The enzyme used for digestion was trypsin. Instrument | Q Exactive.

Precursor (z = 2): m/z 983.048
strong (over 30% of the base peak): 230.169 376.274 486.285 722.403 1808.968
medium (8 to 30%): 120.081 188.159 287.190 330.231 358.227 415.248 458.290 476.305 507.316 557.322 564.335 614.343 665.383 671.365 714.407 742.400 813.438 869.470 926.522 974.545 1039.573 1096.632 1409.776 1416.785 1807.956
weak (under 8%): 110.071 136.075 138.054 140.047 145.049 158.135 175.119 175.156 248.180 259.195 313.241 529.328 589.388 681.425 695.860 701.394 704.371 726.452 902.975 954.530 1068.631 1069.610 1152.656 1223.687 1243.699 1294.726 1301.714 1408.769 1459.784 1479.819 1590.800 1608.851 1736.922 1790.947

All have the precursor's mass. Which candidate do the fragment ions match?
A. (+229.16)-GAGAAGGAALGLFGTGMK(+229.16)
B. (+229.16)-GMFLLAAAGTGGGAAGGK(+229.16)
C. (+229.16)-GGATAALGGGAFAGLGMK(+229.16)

Final answer: A, (+229.16)-GAGAAGGAALGLFGTGMK(+229.16). The number of matched b and y ions is 24 for A, 2 for B and 5 for C.

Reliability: very high
Identified fragments:
| m/z | ion |
|---|---|
| 120.081 | F immonium |
| 230.169 | whole tag |
| 259.195 | a1 |
| 287.190 | b1 |
| 330.231 | a2 |
| 358.227 | b2 |
| 376.274 | y1 |
| 415.248 | b3 |
| 458.290 | a4 |
| 486.285 | b4 |
| 507.316 | y2 |
| 529.328 | a5 |
| 557.322 | b5 |
| 564.335 | y3 |
| 614.343 | b6 |
| 665.383 | y4 |
| 671.365 | b7 |
| 714.407 | a8 |
| 722.403 | y5 |
| 742.400 | b8 |
| 813.438 | b9 |
| 869.470 | y6 |
| 926.522 | b10 |
| 1039.573 | y8 |
| 1068.631 | a12 |
| 1096.632 | b12 |
| 1152.656 | y9 |
| 1223.687 | y10 |
| 1243.699 | b13 |
| 1294.726 | y11 |
| 1408.769 | y13 |
| 1479.819 | y14 |